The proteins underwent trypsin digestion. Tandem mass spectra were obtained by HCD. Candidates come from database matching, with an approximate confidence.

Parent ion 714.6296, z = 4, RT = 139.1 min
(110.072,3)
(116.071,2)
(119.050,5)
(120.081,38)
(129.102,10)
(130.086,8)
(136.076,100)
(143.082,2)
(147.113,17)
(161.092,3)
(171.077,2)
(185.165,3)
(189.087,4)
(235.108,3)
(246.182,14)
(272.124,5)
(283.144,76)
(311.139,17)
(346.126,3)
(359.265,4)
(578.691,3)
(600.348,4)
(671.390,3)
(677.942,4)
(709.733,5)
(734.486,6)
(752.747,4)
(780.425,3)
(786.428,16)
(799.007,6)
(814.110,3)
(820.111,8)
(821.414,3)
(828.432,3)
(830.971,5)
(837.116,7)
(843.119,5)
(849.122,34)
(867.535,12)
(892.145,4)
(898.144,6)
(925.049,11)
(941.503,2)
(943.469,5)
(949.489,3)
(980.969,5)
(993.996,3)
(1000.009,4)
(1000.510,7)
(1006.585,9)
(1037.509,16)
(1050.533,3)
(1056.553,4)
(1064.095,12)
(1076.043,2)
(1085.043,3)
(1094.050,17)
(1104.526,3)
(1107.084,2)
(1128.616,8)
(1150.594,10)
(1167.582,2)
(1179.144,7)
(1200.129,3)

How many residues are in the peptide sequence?
The peptide has 25 residues.

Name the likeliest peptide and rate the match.
YFSTTEDYDHEITGLRVSVGLLLVK (confidence 99%)

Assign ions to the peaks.
110.072 → imm H
120.081 → imm F
129.102 → y1-H2O
130.086 → y1-NH3
136.076 → imm Y
147.113 → y1
161.092 → internal ST-CO
171.077 → internal ST-H2O
189.087 → internal ST
235.108 → internal FS
246.182 → y2
283.144 → a2
311.139 → b2
346.126 → internal TED
359.265 → y3
578.691 → y16 3+
671.390 → y18 3+
677.942 → y13 2+
709.733 → y19 3+
734.486 → y14 2+
752.747 → y20 3+
786.428 → y21 3+
799.007 → y15 2+
820.111 → y22 3+
849.122 → y23 3+
867.535 → y16 2+
898.144 → y24 3+
925.049 → y17 2+
1006.585 → y18 2+
1064.095 → y19 2+
1128.616 → y20 2+
1179.144 → y21 2+

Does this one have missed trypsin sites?
Yes: after R16 (1 in all).